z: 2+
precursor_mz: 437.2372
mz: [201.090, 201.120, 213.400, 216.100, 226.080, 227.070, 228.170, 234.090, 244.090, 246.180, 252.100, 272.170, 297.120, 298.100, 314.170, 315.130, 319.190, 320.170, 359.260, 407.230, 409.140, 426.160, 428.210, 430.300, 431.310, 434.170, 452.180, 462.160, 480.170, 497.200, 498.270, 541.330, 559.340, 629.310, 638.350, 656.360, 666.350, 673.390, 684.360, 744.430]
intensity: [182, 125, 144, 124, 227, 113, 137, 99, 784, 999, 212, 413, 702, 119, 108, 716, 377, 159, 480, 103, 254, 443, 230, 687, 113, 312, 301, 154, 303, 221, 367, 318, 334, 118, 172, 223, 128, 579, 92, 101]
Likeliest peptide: EANEALVK
Certainty: confident
Other possibilities: n/a
Error: -0.6 ppm | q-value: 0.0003
Peak annotations: b2 = 201.090, int. NE-H2O = 226.080, y2-H2O = 228.170, int. NE = 244.090, y2 = 246.180, b3-H2O = 297.120, b3-NH3 = 298.100, int. EAL = 314.170, b3 = 315.130, y3 = 359.260, b4-H2O = 426.160, int. NEAL = 428.210, y4 = 430.300, b5-H2O = 497.200, y5-H2O = 541.330, y5 = 559.340, y6-NH3 = 656.360, y6 = 673.390, y7 = 744.430

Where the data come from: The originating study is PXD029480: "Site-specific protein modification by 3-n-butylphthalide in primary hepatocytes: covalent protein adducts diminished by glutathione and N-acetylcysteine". The biological source of the sample is Rattus norvegicus. Proteolysis was carried out with trypsin. The data come from Q Exactive HF-X.